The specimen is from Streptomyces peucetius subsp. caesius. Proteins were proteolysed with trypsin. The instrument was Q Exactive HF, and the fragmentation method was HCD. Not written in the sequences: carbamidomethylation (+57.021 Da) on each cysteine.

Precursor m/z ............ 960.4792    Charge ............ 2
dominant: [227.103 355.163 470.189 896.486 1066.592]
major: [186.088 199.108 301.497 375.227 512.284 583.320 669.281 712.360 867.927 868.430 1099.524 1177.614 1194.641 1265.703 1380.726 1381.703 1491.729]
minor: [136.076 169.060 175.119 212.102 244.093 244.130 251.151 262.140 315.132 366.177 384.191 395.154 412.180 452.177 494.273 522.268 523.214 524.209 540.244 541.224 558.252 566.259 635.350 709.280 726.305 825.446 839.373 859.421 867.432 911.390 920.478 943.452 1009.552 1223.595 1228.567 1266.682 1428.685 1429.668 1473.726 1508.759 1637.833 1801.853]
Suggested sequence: ANPEQDAQGIAIEAHLDK (99%)
PTMs: none
Monoisotopic mass: 1918.9385 Da
Precursor error: +2.8 ppm
Bonds covered: 15 of 17
Observed mass: 1918.944 Da
Residues whose order the peaks leave open: A1-N2, D17-K18
Annotation: b2-NH3 at 169.060; b2 at 186.088; PE-CO internal at 199.108; NP internal at 212.102; PE internal at 227.103; QD internal at 244.093; y2-H2O at 244.130; HL internal at 251.151; y2 at 262.140; QDA internal at 315.132; PEQ internal at 355.163; HLD internal at 366.177; y3 at 375.227; a4 at 384.191; b4-NH3 at 395.154; b4 at 412.180; PEQD internal at 470.189; y4-H2O at 494.273; y4 at 512.284; b5-NH3 at 523.214; b5 at 540.244; PEQDA internal at 541.224; y5 at 583.320; PEQDAQ internal at 669.281; b7-NH3 at 709.280; y6 at 712.360; b7 at 726.305; y7 at 825.446; y16-NH3++ at 859.421; y16++ at 867.927; y16++ 13C at 868.430; y8 at 896.486; b9 at 911.390; y9 at 1009.552; y10 at 1066.592; y11-NH3 at 1177.614; y11 at 1194.641; y12 at 1265.703; y13 at 1380.726; y14-NH3 at 1491.729; y14 at 1508.759; y15 at 1637.833